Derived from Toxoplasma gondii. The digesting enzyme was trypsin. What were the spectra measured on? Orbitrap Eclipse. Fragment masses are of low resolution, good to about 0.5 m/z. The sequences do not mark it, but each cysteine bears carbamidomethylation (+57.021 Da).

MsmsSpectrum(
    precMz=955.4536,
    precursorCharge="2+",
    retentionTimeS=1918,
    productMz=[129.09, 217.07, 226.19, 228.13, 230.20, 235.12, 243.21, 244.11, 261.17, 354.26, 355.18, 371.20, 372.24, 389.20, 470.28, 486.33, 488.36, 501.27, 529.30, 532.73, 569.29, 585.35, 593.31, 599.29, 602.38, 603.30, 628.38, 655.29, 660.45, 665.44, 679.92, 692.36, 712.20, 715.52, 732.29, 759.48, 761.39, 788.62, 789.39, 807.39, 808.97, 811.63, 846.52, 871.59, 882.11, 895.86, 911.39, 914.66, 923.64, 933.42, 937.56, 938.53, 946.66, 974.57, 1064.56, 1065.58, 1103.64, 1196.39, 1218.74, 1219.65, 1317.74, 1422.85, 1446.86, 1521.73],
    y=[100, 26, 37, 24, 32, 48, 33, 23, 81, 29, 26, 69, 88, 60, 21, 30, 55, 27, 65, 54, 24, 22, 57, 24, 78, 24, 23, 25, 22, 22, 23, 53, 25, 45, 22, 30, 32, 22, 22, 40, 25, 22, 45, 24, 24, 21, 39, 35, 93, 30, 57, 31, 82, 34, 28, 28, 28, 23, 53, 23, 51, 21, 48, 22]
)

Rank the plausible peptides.
1. M(ox)STKEVDEQMLNVQNK (0.99)

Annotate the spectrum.
129.09 [y1-H2O] | 217.07 [b2-H2O] | 235.12 [b2] | 243.21 [y2-H2O] | 261.17 [y2] | 371.20 [y3-H2O] | 372.24 [y3-NH3] | 389.20 [y3] | 470.28 [y4-H2O] | 488.36 [y4] | 585.35 [y5-NH3] | 593.31 [b5] | 602.38 [y5] | 603.30 [y5 M+1] | 692.36 [b6] | 715.52 [y6] | 761.39 [b13^2] | 789.39 [b7-H2O] | 807.39 [b7] | 846.52 [y7] | 882.11 [y15^2] | 946.66 [parent-H2O^2] | 974.57 [y8] | 1064.56 [b9] | 1103.64 [y9] | 1218.74 [y10] | 1219.65 [y10 M+1] | 1317.74 [y11] | 1446.86 [y12] | 1521.73 [b13]

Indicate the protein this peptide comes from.
Tubulin beta chain (P10878), residues 321 to 336.

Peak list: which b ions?
b2, b5, b6, b7, b9 and b13.

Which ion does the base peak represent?
Peak m/z 129.09 -> y1-H2O: the last residue (K), charge 1+ after loss of water.